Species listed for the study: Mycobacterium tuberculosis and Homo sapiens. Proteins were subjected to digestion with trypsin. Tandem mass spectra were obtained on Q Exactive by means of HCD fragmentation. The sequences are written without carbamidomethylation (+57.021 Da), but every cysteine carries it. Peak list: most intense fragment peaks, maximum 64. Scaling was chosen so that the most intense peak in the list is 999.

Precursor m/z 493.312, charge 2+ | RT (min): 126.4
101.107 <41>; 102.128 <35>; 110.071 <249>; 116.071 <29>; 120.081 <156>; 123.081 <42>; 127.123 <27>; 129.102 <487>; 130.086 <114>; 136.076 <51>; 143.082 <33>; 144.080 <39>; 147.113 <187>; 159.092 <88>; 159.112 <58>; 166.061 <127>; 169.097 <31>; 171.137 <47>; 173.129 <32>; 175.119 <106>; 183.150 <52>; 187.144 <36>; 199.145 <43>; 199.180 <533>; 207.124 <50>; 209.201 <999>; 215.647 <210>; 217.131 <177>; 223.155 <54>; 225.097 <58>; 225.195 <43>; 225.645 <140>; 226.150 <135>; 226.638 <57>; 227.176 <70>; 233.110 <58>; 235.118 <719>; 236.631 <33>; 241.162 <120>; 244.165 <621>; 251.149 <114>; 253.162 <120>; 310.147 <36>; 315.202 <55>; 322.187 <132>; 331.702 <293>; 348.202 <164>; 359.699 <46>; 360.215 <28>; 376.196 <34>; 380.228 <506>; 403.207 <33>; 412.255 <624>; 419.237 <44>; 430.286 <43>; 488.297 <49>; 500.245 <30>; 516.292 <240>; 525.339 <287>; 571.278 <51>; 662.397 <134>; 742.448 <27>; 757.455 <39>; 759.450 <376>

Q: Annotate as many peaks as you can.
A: [(101.107, "imm. K"), (110.071, "imm. H"), (129.102, "y1-H2O"), (130.086, "y1-NH3"), (147.113, "y1"), (169.097, "internal PA"), (199.180, "a2"), (207.124, "internal PH-CO"), (223.155, "internal HL-CO"), (227.176, "b2"), (235.118, "internal PH"), (244.165, "y2"), (251.149, "internal HL"), (315.202, "y3"), (331.702, "y6++"), (348.202, "internal IPH"), (380.228, "y7++"), (412.255, "y4"), (419.237, "internal HLPA"), (516.292, "internal PHLPA"), (525.339, "y5"), (662.397, "y6"), (759.450, "y7")]

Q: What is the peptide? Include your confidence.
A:
- IIPHLPAPK (confident)

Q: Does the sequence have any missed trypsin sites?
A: No.